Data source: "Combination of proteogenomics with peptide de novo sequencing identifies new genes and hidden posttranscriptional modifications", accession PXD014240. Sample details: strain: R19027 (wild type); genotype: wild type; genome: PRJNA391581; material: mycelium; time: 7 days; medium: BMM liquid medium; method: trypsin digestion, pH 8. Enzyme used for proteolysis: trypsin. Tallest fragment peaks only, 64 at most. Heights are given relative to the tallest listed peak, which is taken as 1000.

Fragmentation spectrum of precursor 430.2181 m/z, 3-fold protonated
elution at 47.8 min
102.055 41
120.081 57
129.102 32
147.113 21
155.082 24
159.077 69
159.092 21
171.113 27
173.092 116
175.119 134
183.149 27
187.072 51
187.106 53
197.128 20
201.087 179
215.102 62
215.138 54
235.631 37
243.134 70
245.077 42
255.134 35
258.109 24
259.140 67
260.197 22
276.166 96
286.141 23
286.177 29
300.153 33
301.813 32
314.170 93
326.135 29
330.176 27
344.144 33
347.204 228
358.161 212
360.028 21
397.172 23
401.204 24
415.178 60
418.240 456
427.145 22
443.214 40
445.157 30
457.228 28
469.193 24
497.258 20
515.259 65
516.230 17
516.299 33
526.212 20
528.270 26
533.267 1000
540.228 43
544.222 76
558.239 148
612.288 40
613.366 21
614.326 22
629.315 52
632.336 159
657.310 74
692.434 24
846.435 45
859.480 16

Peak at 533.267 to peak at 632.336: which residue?
gap=99.069; residue=valine (V); residue mass=99.068

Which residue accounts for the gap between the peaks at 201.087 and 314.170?
Measured gap 113.083 versus residue mass 113.084: a match to leucine or isoleucine (L/I).

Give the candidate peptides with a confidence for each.
AEIEDVVDAATR - confident

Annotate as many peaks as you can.
175.119  y_1 +R
276.166  y_2 +T
347.204  y_3 +A
418.240  y_4 +A
533.267  y_5 +D
632.336  y_6 +V
846.435  y_8 +DV
201.087  b_2 +AE
314.170  b_3 +I
443.214  b_4 +E
558.239  b_5 +D
657.310  b_6 +V
259.140  y_2-17
330.176  y_3-17
515.259  y_5-18
614.326  y_6-18
540.228  b_5-18
173.092  a_2
286.177  a_3
629.315  a_6
159.077  internal DA-28
187.072  internal DA
187.106  internal DV-28
215.102  internal DV
215.138  internal EI-28
243.134  internal EI
245.077  internal ED
258.109  internal DAA
286.141  internal VDA
326.135  internal EDV-18
344.144  internal EDV
358.161  internal IED
457.228  internal IEDV
102.055  Imm-E

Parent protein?
NAD(P)-binding protein (SMACR_01247, A0A8S8ZJX2), residues 284 to 295.

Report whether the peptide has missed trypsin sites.
No, none.

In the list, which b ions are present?
b2, b3, b4, b5 and b6.

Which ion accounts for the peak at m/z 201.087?
What appears at m/z 201.087 is b_2, namely the first 2 residues (AE), charge 1+.